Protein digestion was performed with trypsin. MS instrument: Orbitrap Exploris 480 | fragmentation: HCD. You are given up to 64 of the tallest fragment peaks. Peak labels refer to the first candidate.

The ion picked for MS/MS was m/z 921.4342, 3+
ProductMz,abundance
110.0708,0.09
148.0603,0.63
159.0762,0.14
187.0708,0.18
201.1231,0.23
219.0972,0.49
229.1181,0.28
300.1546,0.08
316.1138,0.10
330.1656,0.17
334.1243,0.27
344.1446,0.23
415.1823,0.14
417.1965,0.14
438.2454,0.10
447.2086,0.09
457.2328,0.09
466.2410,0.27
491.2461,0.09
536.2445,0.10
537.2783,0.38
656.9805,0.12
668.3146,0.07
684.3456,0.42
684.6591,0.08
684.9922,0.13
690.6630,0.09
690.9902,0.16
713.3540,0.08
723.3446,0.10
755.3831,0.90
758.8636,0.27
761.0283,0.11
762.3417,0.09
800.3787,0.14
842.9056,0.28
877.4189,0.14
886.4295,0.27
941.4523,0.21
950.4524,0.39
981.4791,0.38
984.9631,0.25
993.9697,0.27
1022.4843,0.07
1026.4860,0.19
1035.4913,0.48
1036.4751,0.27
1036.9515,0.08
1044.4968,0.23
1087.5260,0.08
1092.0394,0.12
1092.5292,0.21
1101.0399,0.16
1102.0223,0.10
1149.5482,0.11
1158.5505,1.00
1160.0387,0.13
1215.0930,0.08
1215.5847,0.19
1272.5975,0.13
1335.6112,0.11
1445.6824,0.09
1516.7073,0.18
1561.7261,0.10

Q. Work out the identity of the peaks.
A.
- 148.0603: y1 +E
- 219.0972: y2 +A
- 334.1243: y3 +D
- 447.2086: y4 +I
- 466.2410: b5
- 537.2783: b6 +A
- 684.3456: b7 +F
- 755.3831: b8 +A
- 981.4791: b10 +PE
- 491.2461: b10 2+
- 1445.6824: b14
- 723.3446: b14 2+
- 1516.7073: b15 +A
- 758.8636: b15 2+
- 842.9056: b17 2+ +PA
- 886.4295: b18 2+ +S
- 950.4524: b19 2+ +Q
- 993.9697: b20 2+ +S
- 1044.4968: b21 2+ +T
- 1101.0399: b22 2+ +L
- 1158.5505: b23 2+ +D
- 1215.0930: b24 2+ +I
- 1272.5975: b25 2+ +D
- 316.1138: y3-H2O
- 877.4189: b18-H2O 2+
- 941.4523: b19-H2O 2+
- 984.9631: b20-H2O 2+
- 1035.4913: b21-H2O 2+
- 1092.0394: b22-H2O 2+
- 1092.5292: b22-NH3 2+
- 438.2454: a5
- 159.0762: internal AS
- 187.0708: internal DA
- 201.1231: internal LD-CO
- 229.1181: internal LD
- 300.1546: internal IDA
- 330.1656: internal TLD
- 344.1446: internal DID
- 415.1823: internal DIDA
- 417.1965: internal STLD
- 457.2328: internal LDID
- 536.2445: internal PETHA
- 110.0708: immonium H
- 1215.5847: b24 2+ M+1

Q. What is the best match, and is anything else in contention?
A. AASVHAFAPEPETHAPASQSTLDIDAE
Certainty: secure